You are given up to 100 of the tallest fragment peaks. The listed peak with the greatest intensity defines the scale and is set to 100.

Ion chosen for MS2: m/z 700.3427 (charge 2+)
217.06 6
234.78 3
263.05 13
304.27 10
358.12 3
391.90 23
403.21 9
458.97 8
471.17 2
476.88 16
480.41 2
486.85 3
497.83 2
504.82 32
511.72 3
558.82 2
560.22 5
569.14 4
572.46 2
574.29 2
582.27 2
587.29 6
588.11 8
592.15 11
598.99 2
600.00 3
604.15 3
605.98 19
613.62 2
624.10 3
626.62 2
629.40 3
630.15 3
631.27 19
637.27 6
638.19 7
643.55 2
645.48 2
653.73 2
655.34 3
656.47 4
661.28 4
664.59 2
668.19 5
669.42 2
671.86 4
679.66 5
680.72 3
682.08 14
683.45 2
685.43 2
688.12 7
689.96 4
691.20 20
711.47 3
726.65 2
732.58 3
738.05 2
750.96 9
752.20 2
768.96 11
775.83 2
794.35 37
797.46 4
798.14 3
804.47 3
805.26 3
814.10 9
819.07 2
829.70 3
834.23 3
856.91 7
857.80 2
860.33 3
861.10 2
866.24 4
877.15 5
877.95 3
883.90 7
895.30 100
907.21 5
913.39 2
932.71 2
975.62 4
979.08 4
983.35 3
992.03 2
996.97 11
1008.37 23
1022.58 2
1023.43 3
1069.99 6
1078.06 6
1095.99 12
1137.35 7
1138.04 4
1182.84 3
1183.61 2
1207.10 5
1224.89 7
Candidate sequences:
* FDEITYDLVER	0.99
Elemental formula: C63H94N14O22; Backbone bonds with an ion: 7 of 10; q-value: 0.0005; Protein: Chaperone protein DnaK (dnaK, A0A2T5ILN3); Position in protein: 276-286; Residues whose order the peaks leave open: F1-D2, D7-L8, E10-R11
Annotated peaks: 304.27 y2, 403.21 y3, 631.27 y5, 794.35 y6, 895.30 y7, 1008.37 y8, 1137.35 y9, 263.05 b2, 391.90 b3, 605.98 b5, 768.96 b6, 588.11 b5-H2O, 750.96 b6-H2O, 866.24 b7-H2O, 476.88 a4, 504.82 y8 2+ or b4, 691.20 precursor-H2O 2+

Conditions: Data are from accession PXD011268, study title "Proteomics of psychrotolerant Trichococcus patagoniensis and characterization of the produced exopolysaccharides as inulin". Origin (species): Trichococcus patagoniensis. Protease for the digest: trypsin. The instrument was LTQ Orbitrap, and the fragmentation method was CID. Fragment tolerance: 0.5 m/z.